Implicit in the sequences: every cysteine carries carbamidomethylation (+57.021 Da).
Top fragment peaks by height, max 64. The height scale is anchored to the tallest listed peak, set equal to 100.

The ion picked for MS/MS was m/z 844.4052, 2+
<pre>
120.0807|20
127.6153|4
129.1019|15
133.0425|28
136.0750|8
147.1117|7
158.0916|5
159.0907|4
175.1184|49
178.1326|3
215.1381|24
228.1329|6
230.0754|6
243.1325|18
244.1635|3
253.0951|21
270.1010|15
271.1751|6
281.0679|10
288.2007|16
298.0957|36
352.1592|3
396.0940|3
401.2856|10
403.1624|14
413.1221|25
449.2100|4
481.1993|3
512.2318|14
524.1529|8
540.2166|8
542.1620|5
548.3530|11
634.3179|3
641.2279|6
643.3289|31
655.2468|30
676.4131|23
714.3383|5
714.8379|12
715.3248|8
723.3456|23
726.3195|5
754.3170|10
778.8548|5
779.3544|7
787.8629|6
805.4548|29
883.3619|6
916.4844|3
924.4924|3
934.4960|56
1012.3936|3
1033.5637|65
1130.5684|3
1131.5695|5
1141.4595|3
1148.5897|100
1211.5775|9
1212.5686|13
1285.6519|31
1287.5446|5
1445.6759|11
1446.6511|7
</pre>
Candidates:
1. LECHDVEEQFILR, probability 99%
Modifications: only the fixed ones
Mass error: -4.6 ppm
Intensity explained: 82%
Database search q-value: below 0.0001
From protein: Transcription initiation factor TFIID subunit 7-like (Taf7l, Q9D3R9)
Location: 101-113
Taxon: Mus musculus
Observed mass: 1686.796 Da
Matched peaks: 175.12 y1; 288.20 y2; 401.29 y3; 548.35 y4; 676.41 y5; 805.45 y6; 934.50 y7; 1033.56 y8; 1148.59 y9; 1285.65 y10; 643.33 y10^2+; 1445.68 y11; 723.35 y11^2+; 787.86 y12^2+; 243.13 b2; 403.16 b3; 540.22 b4; 655.25 b5; 754.32 b6; 883.36 b7; 1012.39 b8; 158.09 y1-NH3; 271.18 y2-NH3; 916.48 y7-H2O; 1130.57 y9-H2O; 1131.57 y9-NH3; 634.32 y10-H2O^2+; 714.34 y11-H2O^2+; 714.84 y11-NH3^2+; 778.85 y12-H2O^2+; 779.35 y12-NH3^2+; 215.14 a2; 726.32 a6; 270.10 internal-CH-CO; 298.10 internal-CH; 352.16 internal-HDV; 413.12 internal-CHD; 481.20 internal-HDVE; 542.16 internal-ECHD; 120.08 Imm-F; 133.04 Imm-C(cam)

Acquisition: The sample derives from Mus musculus. Sample details: material: male germ cells; fraction: fraction 1. The proteins were cleaved with trypsin. How were the spectra acquired? On Q Exactive HF, using HCD.